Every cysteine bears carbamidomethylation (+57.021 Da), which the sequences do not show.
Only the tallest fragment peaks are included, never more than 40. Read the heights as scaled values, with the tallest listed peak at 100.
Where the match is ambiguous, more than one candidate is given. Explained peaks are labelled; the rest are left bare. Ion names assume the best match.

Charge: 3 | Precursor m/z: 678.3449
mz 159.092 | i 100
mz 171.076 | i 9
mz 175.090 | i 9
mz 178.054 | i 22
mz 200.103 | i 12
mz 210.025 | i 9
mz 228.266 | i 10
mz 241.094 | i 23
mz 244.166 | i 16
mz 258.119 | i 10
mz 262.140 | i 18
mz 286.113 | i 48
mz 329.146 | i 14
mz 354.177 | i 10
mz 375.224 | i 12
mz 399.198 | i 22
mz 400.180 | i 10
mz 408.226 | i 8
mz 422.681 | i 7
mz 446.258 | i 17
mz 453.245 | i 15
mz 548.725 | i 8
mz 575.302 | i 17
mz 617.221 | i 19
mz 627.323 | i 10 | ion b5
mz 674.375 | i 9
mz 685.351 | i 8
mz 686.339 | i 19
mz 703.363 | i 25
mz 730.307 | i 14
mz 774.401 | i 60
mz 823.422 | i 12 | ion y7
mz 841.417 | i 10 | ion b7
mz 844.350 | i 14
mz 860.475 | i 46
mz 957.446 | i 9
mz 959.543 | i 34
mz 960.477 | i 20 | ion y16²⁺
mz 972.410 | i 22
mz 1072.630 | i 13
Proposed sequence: LRNNEVDQQLDFDLSVK
ID confidence: 90%
Mods: none; Elemental formula: C87H141N25O31; Precursor error: -4.7 ppm; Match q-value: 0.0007; Precursor neutral mass: 2032.013 Da; Stretches of unproven order: R2-E5, V6-D7, Q8-L10, D11-K17

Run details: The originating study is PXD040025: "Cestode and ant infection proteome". This one is from Temnothorax nylanderi. Enzyme: trypsin. Acquisition details: instrument Q Exactive HF, fragmentation HCD.